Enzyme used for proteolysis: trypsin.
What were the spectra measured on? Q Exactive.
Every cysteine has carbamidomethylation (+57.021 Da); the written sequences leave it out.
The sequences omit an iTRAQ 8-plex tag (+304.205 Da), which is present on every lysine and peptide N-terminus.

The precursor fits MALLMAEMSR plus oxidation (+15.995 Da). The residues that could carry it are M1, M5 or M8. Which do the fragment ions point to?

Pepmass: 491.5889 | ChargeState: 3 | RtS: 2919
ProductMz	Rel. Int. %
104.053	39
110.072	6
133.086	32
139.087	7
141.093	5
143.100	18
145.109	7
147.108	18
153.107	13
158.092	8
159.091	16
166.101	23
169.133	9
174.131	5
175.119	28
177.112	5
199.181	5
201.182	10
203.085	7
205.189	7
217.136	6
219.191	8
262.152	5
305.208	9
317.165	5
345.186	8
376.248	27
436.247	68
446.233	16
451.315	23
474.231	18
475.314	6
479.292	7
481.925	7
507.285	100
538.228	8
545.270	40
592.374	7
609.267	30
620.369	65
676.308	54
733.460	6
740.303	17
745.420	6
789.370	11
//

The modification is placed on M8, which gives MALLMAEM(ox)SR. y4 at 538.228 and y5 at 609.267: consistent with M8, not with M5. Evidence: b1 at 436.247, b2 at 507.285 and b3 at 620.369. Fits M8. Does not fit M1.

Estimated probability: 0.99
Assigned peaks: {"b2": 507.285, "b1": 436.247, "b3": 620.369, "y6-64": 676.308, "y5-64": 545.270, "M immonium": 104.053, "y5": 609.267, "y1": 175.119, "y4-64": 474.231, "y6": 740.303, "y4": 538.228, "y3-64": 345.186, "y1-17": 158.092, "a2": 479.292, "a3": 592.374, "int(MA)": 203.085, "b4": 733.460, "y2": 262.152}